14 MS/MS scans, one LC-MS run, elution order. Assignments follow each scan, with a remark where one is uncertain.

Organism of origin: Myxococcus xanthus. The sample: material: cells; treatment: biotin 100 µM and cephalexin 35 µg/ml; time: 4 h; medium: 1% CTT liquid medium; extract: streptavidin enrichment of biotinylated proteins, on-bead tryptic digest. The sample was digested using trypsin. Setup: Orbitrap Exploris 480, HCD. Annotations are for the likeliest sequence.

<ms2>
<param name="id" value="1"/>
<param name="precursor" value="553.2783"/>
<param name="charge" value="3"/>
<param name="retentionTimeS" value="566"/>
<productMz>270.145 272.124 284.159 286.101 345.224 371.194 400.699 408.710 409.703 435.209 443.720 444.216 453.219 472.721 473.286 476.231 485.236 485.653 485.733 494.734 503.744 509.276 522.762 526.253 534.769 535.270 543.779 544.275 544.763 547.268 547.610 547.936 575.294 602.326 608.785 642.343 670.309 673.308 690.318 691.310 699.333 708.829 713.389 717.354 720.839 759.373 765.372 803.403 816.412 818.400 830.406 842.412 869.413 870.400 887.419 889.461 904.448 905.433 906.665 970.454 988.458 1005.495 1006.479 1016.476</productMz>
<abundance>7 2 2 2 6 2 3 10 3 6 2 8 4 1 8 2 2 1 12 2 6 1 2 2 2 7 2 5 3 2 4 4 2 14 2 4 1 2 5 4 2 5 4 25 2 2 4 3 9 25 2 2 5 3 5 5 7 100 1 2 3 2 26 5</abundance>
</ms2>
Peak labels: 476.231 [y4], 816.412 [y7 +PDK], 408.710 [y7 2+], 1016.476 [y9 +AE], 608.785 [y11 2+ +AE], 673.308 [y12 2+ +E], 708.829 [y13 2+ +A], 765.372 [y14 2+ +L], 642.343 [b6], 713.389 [b7 +A], 842.412 [b8 +E], 720.839 [b13 2+], 547.268 [p-H2O 3+], 547.610 [p-NH3 3+]
Plausible peptides: {"KLAEAEAEPDKEEAK": 0.90}
Molecular formula: C70H116N18O28
Bonds covered: 9 of 14
Measured neutral mass: 1656.813 Da
Apparently also in the isolation window: VTSTDEQLGR [z=2] - 345.224 [y3], 602.326 [y5], 717.354 [y6], 818.400 [y7], 905.433 [y8], 1006.479 [y9]

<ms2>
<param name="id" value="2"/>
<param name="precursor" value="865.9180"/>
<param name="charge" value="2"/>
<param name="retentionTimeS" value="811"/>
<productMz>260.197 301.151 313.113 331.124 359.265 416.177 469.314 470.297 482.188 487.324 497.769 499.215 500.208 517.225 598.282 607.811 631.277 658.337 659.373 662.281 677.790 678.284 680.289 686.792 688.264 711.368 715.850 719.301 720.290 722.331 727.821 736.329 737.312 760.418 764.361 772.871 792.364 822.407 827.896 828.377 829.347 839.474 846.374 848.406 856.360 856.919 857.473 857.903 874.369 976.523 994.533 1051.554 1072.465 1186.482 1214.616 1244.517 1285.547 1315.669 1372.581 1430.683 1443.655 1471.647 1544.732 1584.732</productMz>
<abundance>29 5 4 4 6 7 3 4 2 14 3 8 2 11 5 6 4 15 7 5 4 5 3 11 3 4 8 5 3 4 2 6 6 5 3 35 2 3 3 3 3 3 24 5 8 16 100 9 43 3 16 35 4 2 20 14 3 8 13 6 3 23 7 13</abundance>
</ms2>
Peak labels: 260.197 [y2 +LK], 359.265 [y3 +V], 487.324 [y4 +Q], 659.373 [y6 +GD], 760.418 [y7 +T], 857.473 [y8 +P], 994.533 [y9 +H], 497.769 [y9 2+], 1051.554 [y10 +G], 1214.616 [y11 +Y], 607.811 [y11 2+], 1315.669 [y12 +T], 658.337 [y12 2+], 1430.683 [y13 +D], 715.850 [y13 2+], 1544.732 [y14 +N], 772.871 [y14 2+], 822.407 [y15 2+ +V], 301.151 [b3 +SVN], 416.177 [b4 +D], 517.225 [b5 +T], 680.289 [b6 +Y], 737.312 [b7 +G], 874.369 [b8 +H], 1072.465 [b10 +PT], 1244.517 [b12 +GD], 1372.581 [b13 +Q], 686.792 [b13 2+], 1471.647 [b14 +V], 736.329 [b14 2+], 1584.732 [b15 +L], 469.314 [y4-H2O], 470.297 [y4-NH3], 976.523 [y9-H2O], 764.361 [y14-NH3 2+], 499.215 [b5-H2O], 662.281 [b6-H2O], 719.301 [b7-H2O], 720.290 [b7-NH3], 856.360 [b8-H2O], 677.790 [b13-H2O 2+], 678.284 [b13-NH3 2+], 846.374 [a8], 1443.655 [a14], 856.919 [p-H2O 2+], 313.113 [int NDT-H2O], 331.124 [int NDT], 598.282 [int PTGDQV]
Plausible peptides: {"SVNDTYGHPTGDQVLK": 0.99}
Molecular formula: C74H115N21O27
Bonds covered: 14 of 15
Measured neutral mass: 1729.821 Da

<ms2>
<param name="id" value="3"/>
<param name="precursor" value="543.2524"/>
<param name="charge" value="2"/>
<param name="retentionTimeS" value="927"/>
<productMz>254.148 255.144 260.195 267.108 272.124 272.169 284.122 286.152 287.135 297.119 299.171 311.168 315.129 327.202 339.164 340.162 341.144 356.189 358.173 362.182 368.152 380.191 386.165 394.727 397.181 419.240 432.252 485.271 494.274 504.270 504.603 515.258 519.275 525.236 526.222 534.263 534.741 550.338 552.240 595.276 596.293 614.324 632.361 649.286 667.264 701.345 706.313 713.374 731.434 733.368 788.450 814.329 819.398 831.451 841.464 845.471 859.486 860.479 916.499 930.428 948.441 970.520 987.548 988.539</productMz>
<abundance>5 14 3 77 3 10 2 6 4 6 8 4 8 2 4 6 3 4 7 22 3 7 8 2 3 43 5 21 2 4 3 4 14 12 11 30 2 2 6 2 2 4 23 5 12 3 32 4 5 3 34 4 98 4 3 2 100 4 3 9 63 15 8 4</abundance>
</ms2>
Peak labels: 272.169 [y2 +PR], 419.240 [y3 +F], 534.263 [y4 +D], 649.286 [y5 +D], 706.313 [y6 +G], 819.398 [y7 +L], 948.441 [y8 +E], 267.108 [b2 +HE], 380.191 [b3 +L], 552.240 [b5 +GD], 667.264 [b6 +D], 814.329 [b7 +F], 255.144 [y2-NH3], 930.428 [y8-H2O], 362.182 [b3-H2O], 534.741 [p-NH3 2+]
Plausible peptides: {"HELGDDFPR": 0.99}
Molecular formula: C47H68N14O16
Bonds covered: 7 of 8
Measured neutral mass: 1084.490 Da

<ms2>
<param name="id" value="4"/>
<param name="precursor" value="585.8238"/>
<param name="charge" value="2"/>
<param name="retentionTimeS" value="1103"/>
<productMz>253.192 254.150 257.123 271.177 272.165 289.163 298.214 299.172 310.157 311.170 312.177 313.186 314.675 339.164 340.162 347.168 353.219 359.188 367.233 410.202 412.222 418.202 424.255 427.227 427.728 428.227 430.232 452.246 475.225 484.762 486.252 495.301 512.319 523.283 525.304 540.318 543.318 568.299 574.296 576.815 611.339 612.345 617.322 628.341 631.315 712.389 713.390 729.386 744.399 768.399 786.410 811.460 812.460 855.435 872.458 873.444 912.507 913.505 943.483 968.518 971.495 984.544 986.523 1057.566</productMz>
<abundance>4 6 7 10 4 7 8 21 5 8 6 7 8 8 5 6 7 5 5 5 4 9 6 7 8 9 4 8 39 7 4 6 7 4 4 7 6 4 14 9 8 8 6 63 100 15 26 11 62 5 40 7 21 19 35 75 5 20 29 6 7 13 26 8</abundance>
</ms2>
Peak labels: 289.163 [y2 +NR], 418.202 [y3 +E], 628.341 [y5 +PI], 314.675 [y5 2+], 729.386 [y6 +T], 786.410 [y7 +G], 873.444 [y8 +S], 986.523 [y9 +L], 1057.566 [y10 +A], 298.214 [b3 +LAL], 543.318 [b6 +SGT], 768.399 [y7-H2O], 855.435 [y8-H2O], 428.227 [y8-H2O 2+], 968.518 [y9-H2O], 484.762 [y9-H2O 2+], 367.233 [b4-H2O], 424.255 [b5-H2O], 525.304 [b6-H2O], 576.815 [p-H2O 2+]
Plausible peptides: {"LALSGTPIENR": 0.45, "LALSGTPLENR": 0.45}
Measured neutral mass: 1169.633 Da
Apparently also in the isolation window: GGLAQLGVGAGDR [z=2] - 299.172 [b4], 347.168 [y3], 427.227 [b5], 475.225 [y5], 540.318 [b6], 574.296 [y6], 631.315 [y7], 744.399 [y8], 872.458 [y9]

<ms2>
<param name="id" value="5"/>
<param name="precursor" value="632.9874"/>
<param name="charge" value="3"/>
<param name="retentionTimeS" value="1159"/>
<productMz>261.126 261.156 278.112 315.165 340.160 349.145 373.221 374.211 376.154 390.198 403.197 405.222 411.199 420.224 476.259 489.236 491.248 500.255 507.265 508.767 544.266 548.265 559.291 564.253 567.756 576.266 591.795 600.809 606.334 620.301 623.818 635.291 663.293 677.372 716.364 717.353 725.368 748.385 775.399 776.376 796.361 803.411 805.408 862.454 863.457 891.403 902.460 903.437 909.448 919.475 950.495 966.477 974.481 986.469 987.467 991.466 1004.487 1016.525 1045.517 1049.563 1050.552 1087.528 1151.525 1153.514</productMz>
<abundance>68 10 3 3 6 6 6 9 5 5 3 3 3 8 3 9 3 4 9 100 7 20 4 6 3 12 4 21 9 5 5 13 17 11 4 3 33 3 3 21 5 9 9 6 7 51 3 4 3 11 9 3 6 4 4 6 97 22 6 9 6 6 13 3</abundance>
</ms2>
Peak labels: 903.437 [y9], 974.481 [y10 +A], 1045.517 [y11 +A], 591.795 [y12 2+ +H], 620.301 [y13 2+ +G], 725.368 [y15 2+ +PL], 803.411 [y17 2+ +GV], 349.145 [b4], 716.364 [y15-H2O 2+]
Plausible peptides: {"AGYGVPLGHAAGSDLGETPK": 0.90}
Molecular formula: C83H129N23O28
Bonds covered: 8 of 19
Protein's organism: Myxococcus xanthus
Measured neutral mass: 1895.940 Da
Apparently also in the isolation window: IM[Oxidation]IDLDGTENK [z=2] - 261.126 [b2], 261.156 [y2], 374.211 [b3], 390.198 [y3], 489.236 [b4], 491.248 [y4], 548.265 [y5], 663.293 [y6], 776.376 [y7], 891.403 [y8], 1004.487 [y9], 1151.525 [y10]

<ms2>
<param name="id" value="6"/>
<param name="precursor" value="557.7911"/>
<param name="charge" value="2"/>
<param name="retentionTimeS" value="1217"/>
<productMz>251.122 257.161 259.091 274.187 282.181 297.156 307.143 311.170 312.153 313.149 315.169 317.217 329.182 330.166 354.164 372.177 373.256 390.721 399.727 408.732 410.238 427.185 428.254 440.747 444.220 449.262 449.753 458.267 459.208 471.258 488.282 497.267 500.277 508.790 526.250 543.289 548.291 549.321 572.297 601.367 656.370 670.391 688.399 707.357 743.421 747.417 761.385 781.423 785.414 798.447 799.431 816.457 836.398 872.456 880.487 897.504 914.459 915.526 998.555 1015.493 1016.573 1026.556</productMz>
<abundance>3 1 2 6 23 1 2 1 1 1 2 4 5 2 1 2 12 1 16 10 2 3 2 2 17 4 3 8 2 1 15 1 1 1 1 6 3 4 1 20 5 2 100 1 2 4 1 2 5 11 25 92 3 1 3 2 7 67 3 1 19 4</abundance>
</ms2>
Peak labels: 444.220 [y4], 543.289 [y5 +V], 656.370 [y6 +L], 785.414 [y7 +E], 914.459 [y8 +E], 330.166 [b3 +SLE], 459.208 [b4 +E], 572.297 [b5 +L], 312.153 [b3-H2O]
Plausible peptides: {"SLEELVPGDR": 0.90}
Molecular formula: C47H79N13O18
Bonds covered: 5 of 9
Measured neutral mass: 1113.568 Da
Apparently also in the isolation window: VTVQSLDVVR [z=2] - 274.187 [y2], 373.256 [y3], 488.282 [y4], 601.367 [y5], 688.399 [y6], 816.457 [y7], 915.526 [y8], 1016.573 [y9]

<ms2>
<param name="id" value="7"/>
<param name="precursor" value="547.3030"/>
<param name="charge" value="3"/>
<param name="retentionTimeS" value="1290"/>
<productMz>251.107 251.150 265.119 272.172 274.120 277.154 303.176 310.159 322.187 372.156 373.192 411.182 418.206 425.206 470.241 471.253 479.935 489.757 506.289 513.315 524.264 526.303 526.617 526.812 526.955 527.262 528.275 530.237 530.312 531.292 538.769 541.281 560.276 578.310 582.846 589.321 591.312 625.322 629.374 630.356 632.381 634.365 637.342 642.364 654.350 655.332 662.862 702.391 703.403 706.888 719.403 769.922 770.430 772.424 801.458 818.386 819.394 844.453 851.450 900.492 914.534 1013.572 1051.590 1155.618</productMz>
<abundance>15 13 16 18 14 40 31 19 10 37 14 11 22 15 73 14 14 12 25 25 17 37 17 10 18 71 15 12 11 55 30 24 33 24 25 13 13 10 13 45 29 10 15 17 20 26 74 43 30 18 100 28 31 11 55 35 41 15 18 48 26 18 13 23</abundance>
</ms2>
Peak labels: 702.391 [y6], 801.458 [y7 +V], 914.534 [y8 +I], 526.303 [y9 2+ +H], 582.846 [y10 2+ +L], 662.862 [y11 2+ +C[Carbamidomethyl]], 719.403 [y12 2+ +L], 479.935 [y12 3+], 769.922 [y13 2+ +T], 654.350 [y11-NH3 2+], 411.182 [int C[Carbamidomethyl]LH], 524.264 [int LC[Carbamidomethyl]LH], 770.430 [y13 2+ iso1]
Plausible peptides: {"TTLC[Carbamidomethyl]LHIVAEAQKR": 0.99}
Molecular formula: C70H122N22O21S
Bonds covered: 8 of 13
Measured neutral mass: 1638.887 Da

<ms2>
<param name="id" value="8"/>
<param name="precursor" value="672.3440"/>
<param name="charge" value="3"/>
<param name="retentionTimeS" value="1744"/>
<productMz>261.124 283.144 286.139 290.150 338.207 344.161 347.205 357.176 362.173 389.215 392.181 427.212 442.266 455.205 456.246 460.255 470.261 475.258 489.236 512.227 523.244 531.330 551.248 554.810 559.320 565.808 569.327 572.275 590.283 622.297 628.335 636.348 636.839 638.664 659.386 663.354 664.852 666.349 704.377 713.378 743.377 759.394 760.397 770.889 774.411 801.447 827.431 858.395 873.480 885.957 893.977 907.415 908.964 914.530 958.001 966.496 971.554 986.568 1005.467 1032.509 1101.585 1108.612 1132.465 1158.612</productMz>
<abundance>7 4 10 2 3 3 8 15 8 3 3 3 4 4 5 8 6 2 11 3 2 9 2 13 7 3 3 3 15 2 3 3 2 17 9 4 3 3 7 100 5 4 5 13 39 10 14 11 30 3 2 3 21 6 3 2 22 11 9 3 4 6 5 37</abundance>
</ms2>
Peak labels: 290.150 [y2 +DR], 389.215 [y3 +V], 460.255 [y4 +A], 559.320 [y5 +V], 801.447 [y7 +EL], 914.530 [y8 +L], 971.554 [y9 +G], 1108.612 [y10 +H], 554.810 [y10 2+], 636.348 [y11 2+ +Y], 664.852 [y12 2+ +G], 713.378 [y13 2+ +P], 770.889 [y14 2+ +D], 827.431 [y15 2+ +L], 908.964 [y16 2+ +Y], 638.664 [y17 3+ +P], 362.173 [b3 +TPY], 475.258 [b4 +L], 590.283 [b5 +D], 907.415 [b8 +PGY], 551.248 [b10 2+ +HG], 704.377 [y13-H2O 2+], 344.161 [b3-H2O], 572.275 [b5-H2O], 666.349 [p-H2O 3+], 261.124 [int PY], 286.139 [int AVD], 392.181 [int YLD], 455.205 [int PGYH], 489.236 [int PYLD], 512.227 [int PGYHG]
Plausible peptides: {"TPYLDPGYHGLELVAVDR": 0.99}
Molecular formula: C92H139N23O28
Bonds covered: 15 of 17
Measured neutral mass: 2014.010 Da
Apparently also in the isolation window: AIGDLVDQALTAR [z=2] - 347.205 [y3], 357.176 [b4], 470.261 [b5], 569.327 [b6], 659.386 [y6], 774.411 [y7], 873.480 [y8], 986.568 [y9], 1101.585 [y10], 1158.612 [y11]

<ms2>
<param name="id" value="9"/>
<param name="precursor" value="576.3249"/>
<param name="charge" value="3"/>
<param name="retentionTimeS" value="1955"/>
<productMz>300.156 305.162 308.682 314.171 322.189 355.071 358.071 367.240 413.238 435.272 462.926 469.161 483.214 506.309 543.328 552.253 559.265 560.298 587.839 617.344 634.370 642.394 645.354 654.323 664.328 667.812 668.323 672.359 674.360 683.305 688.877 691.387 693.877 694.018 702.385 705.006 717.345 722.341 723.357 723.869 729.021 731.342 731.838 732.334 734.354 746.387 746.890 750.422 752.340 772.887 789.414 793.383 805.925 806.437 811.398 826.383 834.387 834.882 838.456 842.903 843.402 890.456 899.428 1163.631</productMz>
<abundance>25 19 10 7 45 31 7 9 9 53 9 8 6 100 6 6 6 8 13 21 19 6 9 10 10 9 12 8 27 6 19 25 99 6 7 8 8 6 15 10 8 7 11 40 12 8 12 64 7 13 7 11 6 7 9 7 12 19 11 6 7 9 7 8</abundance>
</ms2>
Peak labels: 587.839 [y10 2+], 645.354 [y11 2+ +D], 693.877 [y12 2+ +P], 750.422 [y13 2+ +L], 664.328 [b6-H2O], 314.171 [int EAI]
Plausible peptides: {"VQLPDEAIAVVFNRR": 0.90}
Molecular formula: C77H127N23O22
Bonds covered: 4 of 14
Protein's organism: Myxococcus xanthus
Measured neutral mass: 1725.953 Da

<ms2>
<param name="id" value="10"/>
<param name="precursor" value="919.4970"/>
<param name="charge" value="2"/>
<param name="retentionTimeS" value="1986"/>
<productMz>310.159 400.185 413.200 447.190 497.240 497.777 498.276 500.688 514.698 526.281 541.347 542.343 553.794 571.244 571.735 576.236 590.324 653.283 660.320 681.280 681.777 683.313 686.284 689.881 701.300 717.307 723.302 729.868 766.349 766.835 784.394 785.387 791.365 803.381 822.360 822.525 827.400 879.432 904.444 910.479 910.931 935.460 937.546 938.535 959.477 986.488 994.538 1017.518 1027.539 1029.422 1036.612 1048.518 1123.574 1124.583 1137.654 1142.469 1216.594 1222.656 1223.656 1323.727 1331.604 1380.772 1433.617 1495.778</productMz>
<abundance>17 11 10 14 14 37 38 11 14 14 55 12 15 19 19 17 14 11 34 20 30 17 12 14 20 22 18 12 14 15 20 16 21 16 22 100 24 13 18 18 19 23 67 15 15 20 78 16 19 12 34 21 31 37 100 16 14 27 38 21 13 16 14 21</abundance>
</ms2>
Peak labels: 541.347 [y5], 822.525 [y8 +PLA], 937.546 [y9 +D], 1036.612 [y10 +V], 1137.654 [y11 +T], 1323.727 [y12 +W], 1380.772 [y13 +G], 1495.778 [y14 +D], 497.240 [b6-H2O], 683.313 [b7-H2O], 910.479 [p-H2O 2+], 413.200 [int TVDP]
Plausible peptides: {"TLGADGWTVDPLAPVVAR": 0.90}
Molecular formula: C83H132N22O25
Bonds covered: 8 of 17
Protein's organism: Myxococcus xanthus
Measured neutral mass: 1836.979 Da

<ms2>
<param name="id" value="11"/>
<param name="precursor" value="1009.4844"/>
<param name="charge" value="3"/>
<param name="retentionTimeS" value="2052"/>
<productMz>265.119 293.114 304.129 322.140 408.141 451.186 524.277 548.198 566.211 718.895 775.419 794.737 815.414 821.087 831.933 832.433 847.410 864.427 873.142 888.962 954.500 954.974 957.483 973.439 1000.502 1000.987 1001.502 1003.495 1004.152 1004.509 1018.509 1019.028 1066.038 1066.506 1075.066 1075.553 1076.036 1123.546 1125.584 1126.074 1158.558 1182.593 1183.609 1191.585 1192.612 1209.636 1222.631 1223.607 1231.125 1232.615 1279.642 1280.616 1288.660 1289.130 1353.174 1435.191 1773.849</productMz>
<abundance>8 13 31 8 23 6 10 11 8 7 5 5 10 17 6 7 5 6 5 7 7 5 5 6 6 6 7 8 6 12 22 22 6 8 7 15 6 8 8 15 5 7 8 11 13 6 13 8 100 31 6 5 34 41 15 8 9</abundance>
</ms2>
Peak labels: 831.933 [y14 2+], 1018.509 [y17 2+ +EML], 1075.066 [y18 2+ +I], 1125.584 [y19 2+ +T], 1182.593 [y20 2+ +N], 1231.125 [y21 2+ +P], 1288.660 [y22 2+ +D], 1353.174 [y23 2+ +E], 322.140 [b3 +GTY], 451.186 [b4 +E], 566.211 [b5 +D], 1066.038 [y18-H2O 2+], 1222.631 [y21-NH3 2+], 1279.642 [y22-H2O 2+], 304.129 [b3-H2O], 548.198 [b5-H2O], 973.439 [b9-H2O], 1003.495 [p-H2O 3+], 265.119 [int TY], 293.114 [int YE], 408.141 [int YED], 832.433 [y14 2+ iso1]
Plausible peptides: {"GTYEDPNTIEMLSDRFNENDLQLIAK": 0.90}
Molecular formula: C130H204N34O47S
Bonds covered: 8 of 25
Protein's organism: Myxococcus xanthus
Measured neutral mass: 3025.431 Da

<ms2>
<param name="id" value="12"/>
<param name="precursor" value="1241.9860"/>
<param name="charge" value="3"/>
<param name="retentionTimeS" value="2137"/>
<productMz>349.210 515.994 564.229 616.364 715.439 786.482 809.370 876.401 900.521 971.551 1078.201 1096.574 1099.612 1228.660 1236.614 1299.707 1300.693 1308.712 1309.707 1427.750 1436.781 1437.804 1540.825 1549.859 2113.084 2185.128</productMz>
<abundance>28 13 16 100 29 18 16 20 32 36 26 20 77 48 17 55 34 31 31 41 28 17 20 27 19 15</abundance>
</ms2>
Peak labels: 349.210 [y3 +TTK], 616.364 [y6 +GPI], 715.439 [y7 +V], 786.482 [y8 +A], 900.521 [y9 +N], 971.551 [y10 +A], 1099.612 [y12 +GA], 1228.660 [y13 +E], 1299.707 [y14 +A], 1427.750 [y15 +Q], 1540.825 [y16 +L], 1096.574 [b11], 1308.712 [b13 +LV], 1436.781 [b14 +Q], 1549.859 [b15 +I], 2113.084 [b20], 1309.707 [b13 iso1]
Plausible peptides: {"IAGQSPLKEGDLVQIGDYDLALQAEGAANAVGPITTK": 0.90}
Molecular formula: C163H267N43O56
Bonds covered: 16 of 36
Measured neutral mass: 3722.936 Da

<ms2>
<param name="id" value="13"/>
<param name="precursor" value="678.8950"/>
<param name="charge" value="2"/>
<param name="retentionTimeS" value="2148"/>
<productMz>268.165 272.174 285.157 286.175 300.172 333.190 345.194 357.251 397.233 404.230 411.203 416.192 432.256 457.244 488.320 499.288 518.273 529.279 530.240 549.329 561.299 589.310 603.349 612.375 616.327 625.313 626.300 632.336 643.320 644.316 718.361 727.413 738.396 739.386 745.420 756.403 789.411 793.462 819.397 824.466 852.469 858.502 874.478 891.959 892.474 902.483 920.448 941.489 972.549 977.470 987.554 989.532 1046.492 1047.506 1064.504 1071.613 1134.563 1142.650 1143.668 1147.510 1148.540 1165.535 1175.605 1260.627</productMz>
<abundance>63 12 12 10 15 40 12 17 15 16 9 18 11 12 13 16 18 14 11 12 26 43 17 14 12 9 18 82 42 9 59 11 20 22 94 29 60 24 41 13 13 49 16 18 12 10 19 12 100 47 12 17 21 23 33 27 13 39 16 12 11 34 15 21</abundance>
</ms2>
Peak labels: 333.190 [y3 +TGR], 432.256 [y4 +V], 561.299 [y5 +E], 632.336 [y6 +A], 745.420 [y7 +L], 858.502 [y8 +L], 972.549 [y9 +N], 1071.613 [y10 +V], 1142.650 [y11 +A], 286.175 [b3 +LTA], 499.288 [b5 +VN], 612.375 [b6 +L], 727.413 [y7-H2O], 268.165 [b3-H2O], 285.157 [int AVN]
Plausible peptides: {"LTAVNLLAEVTGR": 0.99}
Molecular formula: C59H105N17O19
Bonds covered: 9 of 12
Measured neutral mass: 1355.775 Da
Apparently also in the isolation window: INTQWLLTSGTTEANAWK [z=3] - 404.230 [y3], 457.244 [b4], 518.273 [y4], 589.310 [y5], 643.320 [b5], 756.403 [b6], 819.397 [y7], 920.448 [y8], 977.470 [y9], 1064.504 [y10]

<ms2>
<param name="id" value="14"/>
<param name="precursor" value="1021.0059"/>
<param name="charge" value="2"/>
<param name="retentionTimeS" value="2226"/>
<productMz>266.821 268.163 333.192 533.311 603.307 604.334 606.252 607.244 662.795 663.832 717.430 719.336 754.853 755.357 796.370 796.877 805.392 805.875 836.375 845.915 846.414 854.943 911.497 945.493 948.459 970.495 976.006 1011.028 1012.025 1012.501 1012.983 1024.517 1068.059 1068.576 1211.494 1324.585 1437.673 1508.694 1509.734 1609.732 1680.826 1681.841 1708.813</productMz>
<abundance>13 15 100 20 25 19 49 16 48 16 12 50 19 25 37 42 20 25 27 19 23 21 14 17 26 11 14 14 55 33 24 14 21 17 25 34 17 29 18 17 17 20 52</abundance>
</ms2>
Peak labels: 333.192 [y2 +WK], 533.311 [y4 +TV], 604.334 [y5 +A], 717.430 [y6 +L], 603.307 [y10 2+], 836.375 [b8], 1211.494 [b11 +MDE], 606.252 [b11 2+], 1324.585 [b12 +L], 662.795 [b12 2+], 1437.673 [b13 +L], 719.336 [b13 2+], 1508.694 [b14 +A], 754.853 [b14 2+], 1609.732 [b15 +T], 805.392 [b15 2+], 1708.813 [b16 +V], 796.370 [b15-H2O 2+], 796.877 [b15-NH3 2+], 845.915 [b16-H2O 2+], 846.414 [b16-NH3 2+], 1680.826 [a16], 1012.501 [p-NH3 2+], 755.357 [b14 2+ iso1], 1681.841 [a16 iso1]
Plausible peptides: {"RGPPTPDDMDELLATVWK": 0.90}
Molecular formula: C90H141N23O29S
Bonds covered: 7 of 17
Protein's organism: Myxococcus xanthus
Measured neutral mass: 2039.997 Da